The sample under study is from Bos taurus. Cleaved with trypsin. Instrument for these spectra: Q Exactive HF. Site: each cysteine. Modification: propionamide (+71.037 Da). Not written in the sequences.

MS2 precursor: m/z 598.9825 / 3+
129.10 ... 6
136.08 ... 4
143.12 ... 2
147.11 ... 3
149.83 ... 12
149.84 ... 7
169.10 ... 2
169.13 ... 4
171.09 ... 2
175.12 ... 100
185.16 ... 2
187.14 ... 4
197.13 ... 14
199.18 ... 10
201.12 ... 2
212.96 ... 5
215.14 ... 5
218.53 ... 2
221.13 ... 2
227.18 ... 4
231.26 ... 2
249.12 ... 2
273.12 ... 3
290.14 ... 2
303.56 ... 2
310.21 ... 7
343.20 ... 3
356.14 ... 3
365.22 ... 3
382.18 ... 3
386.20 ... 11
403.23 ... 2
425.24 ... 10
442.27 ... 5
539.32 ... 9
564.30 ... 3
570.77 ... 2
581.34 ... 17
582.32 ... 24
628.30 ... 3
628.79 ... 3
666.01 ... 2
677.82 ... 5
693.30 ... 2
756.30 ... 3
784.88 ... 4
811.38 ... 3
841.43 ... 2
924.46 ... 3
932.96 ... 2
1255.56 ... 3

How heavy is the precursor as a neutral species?
M = (m/z − 1.00728) × 3 = 1793.926 Da.

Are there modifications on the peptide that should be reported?
No modification to report.

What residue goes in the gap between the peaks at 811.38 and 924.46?
A residue mass of 113.08, that of leucine or isoleucine (L/I), matches the observed gap of 113.08.

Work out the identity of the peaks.
175.12 y1 | 187.14 internal LT-CO | 197.13 internal LT-H2O | 199.18 a2 | 215.14 internal LT | 227.18 b2 | 310.21 b3-H2O | 343.20 internal TLQ | 570.77 y9²⁺ | 677.82 y11²⁺ | 784.88 y13²⁺ | 811.38 y6 | 841.43 y14²⁺ | 924.46 y7 | 1255.56 y10

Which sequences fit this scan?
ILTLVDDTLQENHQR (99%)